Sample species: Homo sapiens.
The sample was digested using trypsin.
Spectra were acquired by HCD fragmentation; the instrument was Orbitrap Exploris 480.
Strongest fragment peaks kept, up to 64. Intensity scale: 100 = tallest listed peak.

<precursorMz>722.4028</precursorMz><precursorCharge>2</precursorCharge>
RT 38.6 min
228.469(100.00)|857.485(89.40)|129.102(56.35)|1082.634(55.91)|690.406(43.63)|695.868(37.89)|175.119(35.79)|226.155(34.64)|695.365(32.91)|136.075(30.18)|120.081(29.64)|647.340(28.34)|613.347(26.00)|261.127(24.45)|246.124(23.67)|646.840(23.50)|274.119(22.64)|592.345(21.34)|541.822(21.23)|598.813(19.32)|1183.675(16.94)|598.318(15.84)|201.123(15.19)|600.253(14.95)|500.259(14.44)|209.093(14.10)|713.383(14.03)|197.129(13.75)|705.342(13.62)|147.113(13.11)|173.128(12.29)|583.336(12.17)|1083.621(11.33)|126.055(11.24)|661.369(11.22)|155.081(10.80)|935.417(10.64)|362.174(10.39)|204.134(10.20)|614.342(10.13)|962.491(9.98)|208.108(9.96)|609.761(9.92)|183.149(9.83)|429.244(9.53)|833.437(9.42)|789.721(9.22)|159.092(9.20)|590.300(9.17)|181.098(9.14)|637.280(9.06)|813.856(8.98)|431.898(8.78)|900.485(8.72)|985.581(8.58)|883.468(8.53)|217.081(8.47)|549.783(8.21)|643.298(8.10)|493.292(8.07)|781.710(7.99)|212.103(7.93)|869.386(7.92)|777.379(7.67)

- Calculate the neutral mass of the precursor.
  By the relation M = (m/z − 1.00728) × 2, M is 1442.791 Da.

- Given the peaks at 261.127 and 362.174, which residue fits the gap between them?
  The interval measures 101.047 and matches threonine (T), residue mass 101.048.

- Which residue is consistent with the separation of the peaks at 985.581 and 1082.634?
  Between the peaks lies a gap of 97.053, matching proline (P), for which the residue mass is 97.053.

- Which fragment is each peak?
  y1 175.12, y6 661.37, y8 857.49, y8(2+) 429.24, y9 985.58, y9(2+) 493.29, y10 1082.63, y10(2+) 541.82, y11 1183.68, y11(2+) 592.35, b2 261.13, b3 362.17, y11-H2O(2+) 583.34, b2-CH4SO 197.13, precursor-CH4SO(2+) 690.41

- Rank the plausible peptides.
  - LM(ox)TPKPVSIATNR	99%

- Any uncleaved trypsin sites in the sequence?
  None present.

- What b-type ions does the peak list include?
  b2 and b3.